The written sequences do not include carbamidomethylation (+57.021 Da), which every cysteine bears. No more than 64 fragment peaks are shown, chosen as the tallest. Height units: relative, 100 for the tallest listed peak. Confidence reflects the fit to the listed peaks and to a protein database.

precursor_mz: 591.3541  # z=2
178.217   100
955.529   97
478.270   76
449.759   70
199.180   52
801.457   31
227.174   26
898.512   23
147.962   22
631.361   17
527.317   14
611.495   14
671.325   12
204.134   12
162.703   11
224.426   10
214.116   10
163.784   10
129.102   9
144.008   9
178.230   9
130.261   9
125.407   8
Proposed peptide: ILGPGLNK(gg)AGK (near certain)
Precursor error: +0.7 ppm; Matched intensity: 61%; Protein: Large ribosomal subunit protein uL1 (RPL10A, P62906)
Ions assigned:
y9: 955.529
y9²⁺: 478.270
y8²⁺: 449.759
a2: 199.180
y7: 801.457
b2: 227.174
y8: 898.512
y2: 204.134
y1-H2O: 129.102

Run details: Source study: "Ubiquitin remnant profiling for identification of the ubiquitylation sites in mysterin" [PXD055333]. Derived from Homo sapiens. Sample conditions: strain: HEK293T; material: cells; genotype: mysterin RING finger and RZ finger mutant (H4014N/H4509A) overexpression; extract: K-ε-GG ubiquitin remnant peptide enrichment. Proteolytic enzyme: trypsin. The instrument in this experiment was Orbitrap Fusion Lumos; ions were fragmented by HCD.